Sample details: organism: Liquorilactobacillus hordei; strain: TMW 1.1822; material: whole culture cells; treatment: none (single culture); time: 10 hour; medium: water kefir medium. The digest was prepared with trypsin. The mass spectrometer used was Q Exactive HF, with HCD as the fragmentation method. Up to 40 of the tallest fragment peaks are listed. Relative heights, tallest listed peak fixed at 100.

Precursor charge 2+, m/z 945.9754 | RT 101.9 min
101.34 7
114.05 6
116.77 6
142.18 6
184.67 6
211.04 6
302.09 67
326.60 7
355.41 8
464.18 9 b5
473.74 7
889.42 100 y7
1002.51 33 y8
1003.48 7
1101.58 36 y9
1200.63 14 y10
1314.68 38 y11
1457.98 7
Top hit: ASASM(+15.99)INVVIPYYGYAR
Estimated probability: 0.90
Mods: oxidation on M5
Molecular formula: C86H131N21O25S
Mass error: +0.9 ppm
Explained intensity: 62%
Cleavages seen: 6 of 16
Protein: Ribose-phosphate pyrophosphokinase (prs, A0A3Q8CSB6)
Residues: 86-102
Stretches of unproven order: A1-M5, P11-R17